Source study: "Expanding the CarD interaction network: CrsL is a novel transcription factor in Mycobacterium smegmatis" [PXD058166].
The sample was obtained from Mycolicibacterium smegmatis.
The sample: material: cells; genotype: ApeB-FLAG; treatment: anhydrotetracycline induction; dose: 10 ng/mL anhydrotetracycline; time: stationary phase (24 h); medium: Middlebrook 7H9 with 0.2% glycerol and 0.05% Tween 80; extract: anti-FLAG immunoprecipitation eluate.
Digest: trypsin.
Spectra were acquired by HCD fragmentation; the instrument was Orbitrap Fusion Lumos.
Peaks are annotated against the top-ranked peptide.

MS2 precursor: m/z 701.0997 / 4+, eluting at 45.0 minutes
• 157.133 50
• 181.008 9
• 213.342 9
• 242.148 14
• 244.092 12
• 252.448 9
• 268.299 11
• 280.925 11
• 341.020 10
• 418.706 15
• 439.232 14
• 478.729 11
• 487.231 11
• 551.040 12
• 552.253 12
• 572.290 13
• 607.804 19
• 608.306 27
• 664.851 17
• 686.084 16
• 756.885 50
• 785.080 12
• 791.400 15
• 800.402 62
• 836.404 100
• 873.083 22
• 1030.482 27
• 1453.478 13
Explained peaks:
ion	m/z
a(2)	157.133
b(3)	242.148
y(8)++	418.706
y(9)++	487.231
b(10)++	552.253
y(11)++	572.290
y(12)++	607.804
y(12)++ M+1	608.306
y(16)++	756.885
y(17)-H2O++	791.400
y(17)++	800.402
y(8)	836.404
y(26)+++	873.083
y(10)	1030.482
Leading candidate: ALGM(ox)DEDKLNVSGGAIALGHPFGMTGAR
Conf.: 90%
Calculated mass: 2800.3636 Da; Precursor error: +2.2 ppm; Matched intensity: 72%; Bonds covered: 10 of 27; Species: Mycolicibacterium smegmatis; Measured neutral mass: 2800.370 Da